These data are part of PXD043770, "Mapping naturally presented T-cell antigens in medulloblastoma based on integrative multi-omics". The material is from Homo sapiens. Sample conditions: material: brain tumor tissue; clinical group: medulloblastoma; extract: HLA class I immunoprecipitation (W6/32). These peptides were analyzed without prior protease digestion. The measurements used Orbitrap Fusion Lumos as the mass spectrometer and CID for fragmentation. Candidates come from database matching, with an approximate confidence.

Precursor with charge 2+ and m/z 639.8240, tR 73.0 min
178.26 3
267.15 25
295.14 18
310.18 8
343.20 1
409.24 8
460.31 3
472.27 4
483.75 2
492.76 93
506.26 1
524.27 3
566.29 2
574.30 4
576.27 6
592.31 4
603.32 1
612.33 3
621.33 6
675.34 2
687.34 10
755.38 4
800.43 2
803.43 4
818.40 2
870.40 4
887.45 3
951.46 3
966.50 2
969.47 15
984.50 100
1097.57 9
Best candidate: FFPSIYDVKY
Match probability: 99%
Modified residues: none
Elemental formula: C65H87N11O16
Bond coverage: 9 of 9
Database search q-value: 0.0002
Protein match: CCR4-NOT transcription complex subunit 8 (CNOT8, Q9UFF9)
Organism: Homo sapiens
Observed mass: 1277.633 Da
Order not shown by the fragments: none
Ion assignments:
- a2, 267.15
- b2, 295.14
- y2, 310.18
- int DVK, 343.20
- y3, 409.24
- y8-H2O++, 483.75
- y8++, 492.76
- y4-H2O, 506.26
- y4, 524.27
- y9++, 566.29
- b5-H2O, 574.30
- int PSIYD, 576.27
- b5, 592.31
- int PSIYDV, 675.34
- y5, 687.34
- b6, 755.38
- y6, 800.43
- b7, 870.40
- y7, 887.45
- b8-H2O, 951.46
- y8-H2O, 966.50
- b8, 969.47
- y8, 984.50
- b9, 1097.57